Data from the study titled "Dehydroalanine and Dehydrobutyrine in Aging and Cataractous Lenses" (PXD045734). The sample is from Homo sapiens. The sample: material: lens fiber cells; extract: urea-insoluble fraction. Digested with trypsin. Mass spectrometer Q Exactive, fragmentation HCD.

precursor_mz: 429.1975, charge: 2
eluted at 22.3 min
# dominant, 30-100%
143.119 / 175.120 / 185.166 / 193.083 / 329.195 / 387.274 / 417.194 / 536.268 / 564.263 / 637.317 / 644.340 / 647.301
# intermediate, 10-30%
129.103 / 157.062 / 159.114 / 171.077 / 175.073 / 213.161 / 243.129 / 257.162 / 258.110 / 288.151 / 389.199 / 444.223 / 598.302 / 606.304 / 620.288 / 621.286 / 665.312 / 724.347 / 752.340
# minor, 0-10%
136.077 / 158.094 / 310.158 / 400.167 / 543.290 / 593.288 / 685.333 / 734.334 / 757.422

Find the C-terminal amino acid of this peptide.
Serine, symbol S.

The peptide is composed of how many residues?
The peptide is 7 residues long.

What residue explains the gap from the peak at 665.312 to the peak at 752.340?
Gap 87.028: serine (S), residue mass 87.032.

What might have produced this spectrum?
RMEFTSS
Posterior probability: 98%

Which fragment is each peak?
193.083 y2, 288.151 b2, 417.194 b3, 564.263 b4, 665.312 b5, 752.340 b6, 175.073 y2-H2O, 400.167 b3-NH3, 647.301 b5-H2O, 734.334 b6-H2O, 389.199 a3, 536.268 a4, 637.317 a5, 724.347 a6